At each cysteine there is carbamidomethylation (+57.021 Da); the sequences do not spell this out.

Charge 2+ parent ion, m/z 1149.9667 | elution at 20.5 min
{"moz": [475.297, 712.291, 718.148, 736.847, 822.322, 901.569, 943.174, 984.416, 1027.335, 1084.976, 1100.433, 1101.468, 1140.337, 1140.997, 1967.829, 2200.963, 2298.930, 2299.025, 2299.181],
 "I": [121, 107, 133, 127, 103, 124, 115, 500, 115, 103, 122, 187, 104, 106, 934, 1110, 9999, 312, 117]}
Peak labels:
y5 475.297
y20 1967.829
y20++ 984.416
b8-H2O 822.322
prec 2298.930
Top hit: SEDPPGQEAGSEEEGS(+79.97)SASGLAK
Reliability: 20%
Other contenders: SEDPPGQEAGSEEEGSS(+79.97)ASGLAK, 20%; SEDPPGQEAGS(+79.97)EEEGSSASGLAK, 15%; SEDPPGQEAGSEEEGSSAS(+79.97)GLAK, 5%; anything else, 40%
Same sequence; the site is what is uncertain.
Observed mass: 2297.919 Da

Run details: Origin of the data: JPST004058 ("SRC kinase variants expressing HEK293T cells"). Species of origin: Homo sapiens. Sample details: strain: HEK293T; material: cell lysate; extract: TiO2 phosphopeptide enrichment. Protein digestion was performed with trypsin.